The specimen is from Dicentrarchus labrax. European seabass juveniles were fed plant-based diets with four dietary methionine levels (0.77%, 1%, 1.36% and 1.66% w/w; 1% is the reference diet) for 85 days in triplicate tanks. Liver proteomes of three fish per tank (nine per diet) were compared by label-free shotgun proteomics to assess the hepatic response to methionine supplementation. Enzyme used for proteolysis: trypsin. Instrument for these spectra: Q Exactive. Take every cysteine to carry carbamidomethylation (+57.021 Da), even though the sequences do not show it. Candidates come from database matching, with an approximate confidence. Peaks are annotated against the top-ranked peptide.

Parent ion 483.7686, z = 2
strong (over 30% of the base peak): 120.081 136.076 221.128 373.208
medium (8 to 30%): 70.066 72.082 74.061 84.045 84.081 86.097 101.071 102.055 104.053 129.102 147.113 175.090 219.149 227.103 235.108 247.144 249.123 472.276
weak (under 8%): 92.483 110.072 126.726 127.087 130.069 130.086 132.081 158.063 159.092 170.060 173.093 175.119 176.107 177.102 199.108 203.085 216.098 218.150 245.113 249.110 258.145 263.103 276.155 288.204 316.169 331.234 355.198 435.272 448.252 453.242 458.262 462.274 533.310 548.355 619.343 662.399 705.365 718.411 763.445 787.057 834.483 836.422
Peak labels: 147.113 -> y1 +K, 276.155 -> y2 +E, 373.208 -> y3 +P, 472.276 -> y4 +V, 619.343 -> y5 +F, 718.411 -> y6 +V, 249.123 -> b2 +TF, 129.102 -> y1-H2O, 130.086 -> y1-NH3, 258.145 -> y2-H2O, 355.198 -> y3-H2O, 74.061 -> a1, 221.128 -> a2, 199.108 -> int PE-CO, 219.149 -> int FV-CO, 227.103 -> int PE, 247.144 -> int FV, 70.066 -> imm(P), 72.082 -> imm(V), 84.045 -> imm(E-H2O), 84.081 -> imm(K-NH3), 102.055 -> imm(E), 120.081 -> imm(F)
Best match: TFVFVPEK [99%]
Calculated monoisotopic mass: 965.5222 Da | Precursor error: +0.4 ppm | Share of listed intensity explained: 63% | Cleavages seen: 6 of 7 | Species: Dicentrarchus labrax | Neutral mass: 965.523 Da